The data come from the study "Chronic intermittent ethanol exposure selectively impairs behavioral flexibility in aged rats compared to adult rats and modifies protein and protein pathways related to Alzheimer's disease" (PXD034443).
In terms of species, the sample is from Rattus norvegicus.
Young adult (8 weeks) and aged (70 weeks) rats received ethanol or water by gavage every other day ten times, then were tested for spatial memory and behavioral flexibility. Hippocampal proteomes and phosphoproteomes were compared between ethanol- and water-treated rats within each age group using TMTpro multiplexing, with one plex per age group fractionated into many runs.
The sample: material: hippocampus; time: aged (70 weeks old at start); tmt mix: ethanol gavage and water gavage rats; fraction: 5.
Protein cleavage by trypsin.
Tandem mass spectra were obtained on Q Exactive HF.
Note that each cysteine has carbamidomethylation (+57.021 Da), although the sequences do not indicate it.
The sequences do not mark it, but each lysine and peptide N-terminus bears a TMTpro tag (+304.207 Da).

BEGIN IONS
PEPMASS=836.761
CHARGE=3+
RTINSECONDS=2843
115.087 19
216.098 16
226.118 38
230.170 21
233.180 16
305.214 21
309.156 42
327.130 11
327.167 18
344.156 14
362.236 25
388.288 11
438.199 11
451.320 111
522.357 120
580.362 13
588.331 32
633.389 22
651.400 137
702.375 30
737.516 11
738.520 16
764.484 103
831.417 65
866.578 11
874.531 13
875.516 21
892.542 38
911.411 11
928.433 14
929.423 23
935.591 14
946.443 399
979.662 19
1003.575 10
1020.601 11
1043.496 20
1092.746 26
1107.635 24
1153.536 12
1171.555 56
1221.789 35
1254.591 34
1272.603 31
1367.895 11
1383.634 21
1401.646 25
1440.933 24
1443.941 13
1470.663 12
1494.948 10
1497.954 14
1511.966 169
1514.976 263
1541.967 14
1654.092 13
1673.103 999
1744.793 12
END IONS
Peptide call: GPENEDPQTESQQLEAK
Estimated confidence: 0.99
Modified residues: only the fixed ones
Monoisotopic mass: 2507.2637 Da
Explained intensity: 47%
Bond coverage: 15 of 16
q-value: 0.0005
Protein match: BAG family molecular chaperone regulator 3 (Bag3, A6IA08)
Protein's organism: Rattus norvegicus
Stretches of unproven order: P2-E3
Marked peaks: y1 at 451.32, y2 at 522.36, y3 at 651.40, y4 at 764.48, y5 at 892.54, y6 at 1020.60, y7 at 1107.64, b1 at 362.24, b3 at 588.33, b4 at 702.38, b5 at 831.42, b6 at 946.44, b7 at 1043.50, b8 at 1171.56, b9 at 1272.60, b10 at 1401.65, b13 at 1744.79, y3-18 at 633.39, y5-18 at 874.53, y5-17 at 875.52, y6-17 at 1003.58, b6-18 at 928.43, b6-17 at 929.42, b8-18 at 1153.54, b9-18 at 1254.59, b10-18 at 1383.63, b11-18 at 1470.66, internal-SQ at 216.10, internal-PQ at 226.12, internal-PQT-18 at 309.16, internal-PQT at 327.17, internal-SQQ at 344.16, tag ion at 305.21